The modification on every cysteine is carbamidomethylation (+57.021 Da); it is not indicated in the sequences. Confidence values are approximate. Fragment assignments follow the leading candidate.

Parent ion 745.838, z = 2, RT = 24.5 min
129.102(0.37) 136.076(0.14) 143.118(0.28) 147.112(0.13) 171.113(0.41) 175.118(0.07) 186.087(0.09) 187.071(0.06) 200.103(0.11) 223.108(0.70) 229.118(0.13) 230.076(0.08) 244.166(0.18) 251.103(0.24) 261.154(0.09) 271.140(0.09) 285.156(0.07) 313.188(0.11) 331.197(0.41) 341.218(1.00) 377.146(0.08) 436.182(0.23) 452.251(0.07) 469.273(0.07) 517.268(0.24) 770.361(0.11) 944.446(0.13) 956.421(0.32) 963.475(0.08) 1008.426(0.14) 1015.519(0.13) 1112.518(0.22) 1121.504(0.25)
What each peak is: 341.218 y3 | 223.108 a2 | 129.102 y1-H2O | 956.421 y9 | 251.103 b2 | 436.182 b4 | 1112.518 y11 | 244.166 y2 | 136.076 Y immonium | 147.112 y1 | 770.361 y7 | 186.087 int. QG | 469.273 y4 | 452.251 y4-NH3 | 285.156 int. QGV | 187.071 int. GE
Leading candidate: SYQGVGEGEDQPPK
P(correct): 0.99
Modifications: none
Explained intensity: 59%
Cleavages seen: 9 of 13
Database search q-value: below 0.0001
Source protein: AB hydrolase-1 domain-containing protein (PANT1444_LOCUS14426, A0A7S0HTZ8)
Species: Phaeocystis antarctica
Precursor neutral mass: 1489.661 Da

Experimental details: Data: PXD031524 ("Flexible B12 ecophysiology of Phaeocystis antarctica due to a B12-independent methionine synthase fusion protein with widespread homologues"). Sample source (organism): Phaeocystis antarctica. The protease used was trypsin. The data come from Q Exactive.